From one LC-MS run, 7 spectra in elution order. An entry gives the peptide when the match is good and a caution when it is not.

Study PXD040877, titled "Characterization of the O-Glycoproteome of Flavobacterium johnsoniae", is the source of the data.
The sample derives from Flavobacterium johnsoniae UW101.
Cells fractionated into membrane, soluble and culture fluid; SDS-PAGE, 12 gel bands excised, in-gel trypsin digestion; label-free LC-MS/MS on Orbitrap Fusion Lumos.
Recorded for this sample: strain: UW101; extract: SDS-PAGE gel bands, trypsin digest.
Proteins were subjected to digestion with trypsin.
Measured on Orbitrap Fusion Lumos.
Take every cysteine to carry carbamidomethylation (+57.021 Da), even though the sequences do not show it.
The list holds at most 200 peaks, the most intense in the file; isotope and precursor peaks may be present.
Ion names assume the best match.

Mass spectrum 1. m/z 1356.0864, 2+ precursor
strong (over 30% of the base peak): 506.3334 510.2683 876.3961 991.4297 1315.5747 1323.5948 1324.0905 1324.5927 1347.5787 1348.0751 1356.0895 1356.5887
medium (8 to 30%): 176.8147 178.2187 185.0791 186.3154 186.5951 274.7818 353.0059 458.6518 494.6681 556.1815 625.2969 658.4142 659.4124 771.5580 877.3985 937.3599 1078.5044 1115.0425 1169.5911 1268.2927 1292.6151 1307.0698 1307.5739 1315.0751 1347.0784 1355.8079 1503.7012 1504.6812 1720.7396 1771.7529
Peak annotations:
1324.0905 precursor-CH4SO++
1324.5927 precursor-CH4SO++ M+1
876.3961 y7
510.2683 y4
1356.5887 precursor++ M+1
1348.0751 precursor-H2O++ M+2
1356.0895 precursor++
1347.5787 precursor-H2O++ M+1
991.4297 y8
877.3985 y7 M+1
1347.0784 precursor-H2O++
1504.6812 y13
556.1815 b4
625.2969 y5
1078.5044 y18++
1720.7396 b14
Candidates, best first: {"CEEHNKYM[Oxidation]VSNNVVN[Deamidated]HNDFTSR": "80%", "CEEHNKYM[Oxidation]VSNNVVNHN[Deamidated]DFTSR": "10%"}
Localization is not certain.
Protein's organism: Flavobacterium johnsoniae

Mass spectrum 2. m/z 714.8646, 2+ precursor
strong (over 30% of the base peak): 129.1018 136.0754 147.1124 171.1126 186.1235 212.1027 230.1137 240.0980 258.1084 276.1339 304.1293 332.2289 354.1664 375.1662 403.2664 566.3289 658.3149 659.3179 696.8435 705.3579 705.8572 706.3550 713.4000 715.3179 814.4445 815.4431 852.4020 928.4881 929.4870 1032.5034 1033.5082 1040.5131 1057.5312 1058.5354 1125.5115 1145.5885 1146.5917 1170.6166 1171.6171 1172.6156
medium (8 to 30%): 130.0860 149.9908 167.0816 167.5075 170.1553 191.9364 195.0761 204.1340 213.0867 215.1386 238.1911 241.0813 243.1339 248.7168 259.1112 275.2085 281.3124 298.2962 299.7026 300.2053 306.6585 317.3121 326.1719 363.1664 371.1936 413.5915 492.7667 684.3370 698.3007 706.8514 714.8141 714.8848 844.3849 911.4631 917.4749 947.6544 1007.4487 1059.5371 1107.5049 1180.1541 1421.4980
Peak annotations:
705.3579 precursor-H2O++
258.1084 b2
1057.5312 y9
129.1018 y1-H2O
928.4881 y8
705.8572 precursor-H2O++ M+1
1170.6166 y10
240.0980 b2-H2O
1171.6171 y10 M+1
929.4870 y8 M+1
136.0754 Y immonium
230.1137 a2
706.3550 precursor-H2O++ M+2
566.3289 y5
1058.5354 y9 M+1
403.2664 y4
186.1235 internal GK
332.2289 y3
814.4445 y7
147.1124 y1
1172.6156 y10 M+2
815.4431 y7 M+1
1040.5131 y9-NH3
354.1664 b3-NH3
241.0813 b2-NH3
1059.5371 y9 M+2
243.1339 internal EI
911.4631 y8-NH3
371.1936 b3
215.1386 internal EI-CO
844.3849 b7-H2O
1007.4487 b8-H2O
130.0860 y1-NH3
698.3007 b6-NH3
275.2085 y2
363.1664 internal NTF
706.8514 precursor-H2O++ M+3
259.1112 b2 M+1
Candidates, best first: {"QEIENTFYAGKK selected as M+1": "99%"}
Calculated mass: 1426.7092 Da
Cleavages seen: 9 of 11
Protein's organism: Flavobacterium johnsoniae

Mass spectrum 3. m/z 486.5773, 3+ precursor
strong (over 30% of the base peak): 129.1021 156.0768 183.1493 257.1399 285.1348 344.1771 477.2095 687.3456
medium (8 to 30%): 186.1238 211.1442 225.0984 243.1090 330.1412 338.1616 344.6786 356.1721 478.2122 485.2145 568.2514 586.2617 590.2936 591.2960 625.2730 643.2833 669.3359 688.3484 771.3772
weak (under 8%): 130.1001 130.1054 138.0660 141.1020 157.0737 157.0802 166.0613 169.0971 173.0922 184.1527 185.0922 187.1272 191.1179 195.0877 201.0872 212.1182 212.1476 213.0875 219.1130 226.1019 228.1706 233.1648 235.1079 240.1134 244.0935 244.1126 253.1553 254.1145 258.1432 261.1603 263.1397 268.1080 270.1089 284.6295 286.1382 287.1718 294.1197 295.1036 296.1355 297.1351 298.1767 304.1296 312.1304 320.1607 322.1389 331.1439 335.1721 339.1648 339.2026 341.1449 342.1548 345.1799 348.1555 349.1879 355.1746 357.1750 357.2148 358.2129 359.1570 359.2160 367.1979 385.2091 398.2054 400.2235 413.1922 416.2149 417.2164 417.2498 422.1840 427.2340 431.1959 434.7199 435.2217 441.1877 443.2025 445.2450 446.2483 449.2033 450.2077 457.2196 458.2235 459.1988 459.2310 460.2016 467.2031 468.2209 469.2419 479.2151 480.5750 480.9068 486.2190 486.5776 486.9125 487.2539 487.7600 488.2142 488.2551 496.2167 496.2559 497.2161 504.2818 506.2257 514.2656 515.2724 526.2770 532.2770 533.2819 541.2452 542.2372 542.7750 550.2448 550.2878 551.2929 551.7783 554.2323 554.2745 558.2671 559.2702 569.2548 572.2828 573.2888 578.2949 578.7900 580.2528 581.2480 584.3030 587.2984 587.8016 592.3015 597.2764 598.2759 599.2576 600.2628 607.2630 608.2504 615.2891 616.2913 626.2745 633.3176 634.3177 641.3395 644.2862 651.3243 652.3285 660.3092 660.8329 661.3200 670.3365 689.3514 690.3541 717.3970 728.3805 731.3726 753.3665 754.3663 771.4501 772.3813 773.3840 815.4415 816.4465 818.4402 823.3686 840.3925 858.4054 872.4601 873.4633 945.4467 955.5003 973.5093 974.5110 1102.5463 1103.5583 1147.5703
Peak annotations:
687.3456 y6
285.1348 b2
156.0768 y1
477.2095 y4
257.1399 a2
344.1771 y6++
183.1493 internal PL-CO
590.2936 y5
688.3484 y6 M+1
330.1412 y3
186.1238 internal GK
243.1090 y2
211.1442 internal PL
643.2833 b6
338.1616 b3-H2O
625.2730 b6-H2O
356.1721 b3
478.2122 y4 M+1
771.3772 b7
344.6786 y6++ M+1
591.2960 y5 M+1
225.0984 y2-H2O
568.2514 b5-H2O
586.2617 b5
669.3359 y6-H2O
358.2129 internal PLF
286.1382 b2 M+1
219.1130 internal FA
287.1718 internal TGK
644.2862 b6 M+1
445.2450 internal PLFS
532.2770 internal PLFSS
459.1988 y4-H2O
191.1179 internal FA-CO
258.1432 a2 M+1
615.2891 a6
689.3514 y6 M+2
772.3813 b7 M+1
872.4601 y8
973.5093 y9
434.7199 b8++
348.1555 internal FAE
486.5776 precursor+++
345.1799 y6++ M+2
201.0872 internal AE
331.1439 y3 M+1
312.1304 y3-H2O
626.2745 b6-H2O M+1
569.2548 b5-H2O M+1
138.0660 y1-H2O
184.1527 internal PL-CO M+1
660.8329 y12++
558.2671 a5
339.1648 b3-H2O M+1
157.0802 y1 M+1
572.2828 y5-H2O
435.2217 internal LFSS
486.9125 precursor+++ M+1
587.2984 y11++
357.1750 b3 M+1
873.4633 y8 M+1
670.3365 y6-H2O M+1
616.2913 a6 M+1
974.5110 y9 M+1
173.0922 internal AE-CO
212.1476 internal PL M+1
335.1721 y6-H2O++
479.2151 y4 M+2
753.3665 b7-H2O
284.6295 b5-H2O++
587.8016 y11++ M+1
359.1570 internal AETG
446.2483 internal PLFS M+1
187.1272 internal GK M+1
542.7750 y10-H2O++
460.2016 y4-H2O M+1
244.1126 y2 M+1
533.2819 internal PLFSS M+1
359.2160 internal PLF M+1
1102.5463 y10
449.2033 internal FAET
235.1079 internal FS
815.4415 y7
773.3840 b7 M+2
304.1296 internal FSS-H2O
754.3663 b7-H2O M+1
467.2031 b4-H2O
261.1603 internal LF
233.1648 internal LF-CO
578.2949 y11-H2O++
1103.5583 y10 M+1
592.3015 y5 M+2
551.7783 y10++
226.1019 y2-H2O M+1
816.4465 y7 M+1
955.5003 y9-H2O
480.9068 precursor-NH3+++
480.5750 precursor-H2O+++
322.1389 internal FSS
450.2077 internal FAET M+1
573.2888 y5-H2O M+1
416.2149 internal ETGK
559.2702 a5 M+1
690.3541 y6 M+3
Candidates, best first: {"HFAETGKPLFSSH": "99%"}
Calculated mass: 1456.7099 Da
Cleavages seen: 12 of 12
Protein's organism: Flavobacterium johnsoniae
Cleavage: one end was not made by the enzyme

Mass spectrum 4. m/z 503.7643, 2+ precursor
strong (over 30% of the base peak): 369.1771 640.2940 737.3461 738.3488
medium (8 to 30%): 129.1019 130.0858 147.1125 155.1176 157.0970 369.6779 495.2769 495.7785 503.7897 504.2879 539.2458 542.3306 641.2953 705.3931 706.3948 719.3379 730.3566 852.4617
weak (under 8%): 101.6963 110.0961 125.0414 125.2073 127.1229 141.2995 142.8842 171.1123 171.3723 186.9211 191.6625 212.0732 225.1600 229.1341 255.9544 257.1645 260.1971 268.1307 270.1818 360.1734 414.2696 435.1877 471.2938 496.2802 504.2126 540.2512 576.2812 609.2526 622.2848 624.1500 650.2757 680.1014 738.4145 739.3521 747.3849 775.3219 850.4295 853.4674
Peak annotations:
737.3461 y6
369.1771 y6++
738.3488 y6 M+1
640.2940 y5
129.1019 a2
147.1125 y1
539.2458 y4
157.0970 b2
369.6779 y6++ M+1
130.0858 y1-NH3
719.3379 y6-H2O
641.2953 y5 M+1
739.3521 y6 M+2
850.4295 y7
270.1818 b3
622.2848 y5-H2O
435.1877 y3-NH3
504.2126 internal PTSW[Dioxidation]
540.2512 y4 M+1
360.1734 y6-H2O++
Candidates, best first: {"GVIPTSW[Dioxidation]SK": "85%"}
Calculated mass: 1005.5131 Da
Cleavages seen: 5 of 8
Protein's organism: Flavobacterium johnsoniae

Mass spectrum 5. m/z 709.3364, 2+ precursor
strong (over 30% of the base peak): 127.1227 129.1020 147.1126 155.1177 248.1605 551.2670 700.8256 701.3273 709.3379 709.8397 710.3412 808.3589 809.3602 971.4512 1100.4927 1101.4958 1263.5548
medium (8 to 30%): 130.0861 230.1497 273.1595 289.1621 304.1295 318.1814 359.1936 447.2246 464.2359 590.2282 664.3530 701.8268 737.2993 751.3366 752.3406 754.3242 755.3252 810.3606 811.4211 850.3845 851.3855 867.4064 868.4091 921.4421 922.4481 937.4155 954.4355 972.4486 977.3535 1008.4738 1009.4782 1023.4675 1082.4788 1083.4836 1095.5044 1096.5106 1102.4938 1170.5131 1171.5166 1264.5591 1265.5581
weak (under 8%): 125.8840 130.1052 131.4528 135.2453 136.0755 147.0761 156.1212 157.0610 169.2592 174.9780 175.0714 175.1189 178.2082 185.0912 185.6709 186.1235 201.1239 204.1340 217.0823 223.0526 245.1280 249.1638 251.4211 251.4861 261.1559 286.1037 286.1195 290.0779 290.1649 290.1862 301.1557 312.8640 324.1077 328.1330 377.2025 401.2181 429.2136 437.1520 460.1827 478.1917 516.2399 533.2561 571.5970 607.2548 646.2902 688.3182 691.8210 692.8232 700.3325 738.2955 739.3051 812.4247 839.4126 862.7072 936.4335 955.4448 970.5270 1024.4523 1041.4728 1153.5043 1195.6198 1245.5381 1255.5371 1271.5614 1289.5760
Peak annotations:
709.3379 precursor++
248.1605 y2
700.8256 precursor-NH3++
709.8397 precursor++ M+1
155.1177 b1
701.3273 precursor-NH3++ M+1
1100.4927 y9
710.3412 precursor++ M+2
129.1020 y1-H2O
551.2670 y5
1101.4958 y9 M+1
147.1126 y1
1263.5548 y10
971.4512 y8
127.1227 a1
701.8268 precursor-NH3++ M+2
1264.5591 y10 M+1
867.4064 b6
754.3242 b5
130.0861 y1-NH3
464.2359 y4
664.3530 y6
318.1814 b2
811.4211 y7
737.2993 b5-NH3
230.1497 y2-H2O
954.4355 b7
1265.5581 y10 M+2
1023.4675 b8-H2O
1170.5131 b9
359.1936 y3-H2O
850.3845 b6-NH3
972.4486 y8 M+1
1171.5166 b9 M+1
868.4091 b6 M+1
447.2246 b3
851.3855 b6-NH3 M+1
1102.4938 y9 M+2
937.4155 b7-NH3
755.3252 b5 M+1
1083.4836 y9-H2O M+1
590.2282 b4-NH3
1082.4788 y9-H2O
217.0823 internal SE
249.1638 y2 M+1
812.4247 y7 M+1
839.4126 a6
429.2136 b3-H2O
377.2025 y3
1271.5614 b10
700.3325 precursor-H2O++
290.1862 a2
607.2548 b4
301.1557 b2-NH3
1041.4728 b8
437.1520 internal ECF
156.1212 b1 M+1
201.1239 internal LS
1245.5381 y10-H2O
533.2561 y5-H2O
936.4335 b7-H2O
955.4448 b7 M+1
157.0610 internal SS-H2O
175.0714 internal SS
1024.4523 b8-NH3
290.0779 internal EC
130.1052 y1-H2O M+1
136.0755 Y immonium
147.0761 internal SS-CO
Candidates, best first: {"[Delta:H(2)C(2)]-KYECFLSSETK": "90%"}
Calculated mass: 1416.6595 Da
Cleavages seen: 10 of 10
Protein's organism: Flavobacterium johnsoniae

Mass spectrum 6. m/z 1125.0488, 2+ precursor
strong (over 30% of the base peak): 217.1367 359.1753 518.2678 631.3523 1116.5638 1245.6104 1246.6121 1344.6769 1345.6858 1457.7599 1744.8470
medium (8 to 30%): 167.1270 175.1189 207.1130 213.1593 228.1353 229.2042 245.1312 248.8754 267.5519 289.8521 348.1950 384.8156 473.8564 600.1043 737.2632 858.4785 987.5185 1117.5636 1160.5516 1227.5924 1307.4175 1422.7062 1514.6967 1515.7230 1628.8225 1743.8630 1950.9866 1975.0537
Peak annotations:
1344.6769 y11
1245.6104 y10
359.1753 b3
1116.5638 y9
1345.6858 y11 M+1
1246.6121 y10 M+1
518.2678 y4
217.1367 a2
631.3523 y5
1457.7599 y12
858.4785 y7
1628.8225 y14
213.1593 internal IV
1227.5924 y10-H2O
245.1312 b2
1743.8630 y15
1117.5636 y9 M+1
228.1353 internal IN
987.5185 y8
175.1189 y1
Candidates, best first: {"MINFN[Deamidated]GNIVEEENLLTQNR": "90%"}
Calculated mass: 2248.0794 Da
Cleavages seen: 13 of 18
Protein's organism: Flavobacterium johnsoniae

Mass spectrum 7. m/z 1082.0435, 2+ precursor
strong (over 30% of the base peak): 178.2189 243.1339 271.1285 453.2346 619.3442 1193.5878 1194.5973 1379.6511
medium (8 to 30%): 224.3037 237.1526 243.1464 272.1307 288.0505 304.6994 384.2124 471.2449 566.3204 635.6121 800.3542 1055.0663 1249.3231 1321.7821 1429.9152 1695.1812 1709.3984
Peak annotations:
243.1339 a2
1193.5878 y10
271.1285 b2
453.2346 b4-H2O
619.3442 y5
1194.5973 y10 M+1
1379.6511 y12
566.3204 b5-H2O
471.2449 b4
384.2124 b3
272.1307 b2 M+1
Candidates, best first: {"[Acetyl]-DIISLSLGEPDFNTPDFIK": "40%"}